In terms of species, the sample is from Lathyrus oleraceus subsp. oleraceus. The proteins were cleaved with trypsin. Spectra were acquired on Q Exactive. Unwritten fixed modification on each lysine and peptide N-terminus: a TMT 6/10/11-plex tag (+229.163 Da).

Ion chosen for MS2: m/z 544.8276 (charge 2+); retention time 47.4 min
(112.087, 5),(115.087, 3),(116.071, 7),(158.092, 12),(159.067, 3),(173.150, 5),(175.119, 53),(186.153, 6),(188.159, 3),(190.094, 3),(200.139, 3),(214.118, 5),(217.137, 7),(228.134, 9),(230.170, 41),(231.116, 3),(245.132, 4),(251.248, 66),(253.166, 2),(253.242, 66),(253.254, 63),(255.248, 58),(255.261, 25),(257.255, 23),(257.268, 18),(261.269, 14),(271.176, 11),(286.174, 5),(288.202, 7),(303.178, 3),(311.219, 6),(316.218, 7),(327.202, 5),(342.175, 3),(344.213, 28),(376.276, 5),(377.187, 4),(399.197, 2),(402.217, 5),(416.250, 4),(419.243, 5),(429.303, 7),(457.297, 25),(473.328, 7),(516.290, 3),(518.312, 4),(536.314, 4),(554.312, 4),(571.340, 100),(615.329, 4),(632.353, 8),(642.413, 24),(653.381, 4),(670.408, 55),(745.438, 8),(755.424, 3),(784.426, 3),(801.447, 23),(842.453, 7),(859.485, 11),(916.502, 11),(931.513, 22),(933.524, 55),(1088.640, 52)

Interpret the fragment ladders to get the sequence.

Neutral precursor mass: 1087.641 Da, from m/z 544.8276 at charge 2+.

y ladder, read from the C-terminal end, beginning with water plus a proton (19.018):
y1 175.119: +156.101 = R
y2 288.202: +113.083 = L/I
y3 419.243: +131.041 = M
y4 518.312: +99.069 = V
y5 632.353: +114.041 = N
y6 745.438: +113.085 = L/I
Between the last y ion and the whole peptide (MH+): 343.21 = N with the terminal +229.16

Starting from a proton (1.007), the b series reads from the N-terminus:
b1 344.213: +343.206 = N with the terminal +229.16
b2 457.297: +113.084 = L/I
b3 571.340: +114.043 = N
b4 670.408: +99.068 = V
b5 801.447: +131.039 = M
Final b -> MH+ less water: 269.19 = a gap that could be L/I + R

It matches NLNVMLR, which is 1087.637 Da by calculation. The ladders do not distinguish L from I.

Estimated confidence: confident
Explained peaks:
  112.087 R-17 immonium
  158.092 y1-17
  175.119 y1
  230.170 tag ion
  271.176 y2-17
  288.202 y2
  316.218 a1
  327.202 internal LNV
  344.213 b1
  402.217 y3-17
  419.243 y3
  429.303 a2
  457.297 b2
  518.312 y4
  536.314 parent-17^2
  554.312 b3-17
  571.340 b3
  615.329 y5-17
  632.353 y5
  642.413 a4
  653.381 b4-17
  670.408 b4
  745.438 y6
  784.426 b5-17
  801.447 b5
  1088.640 parent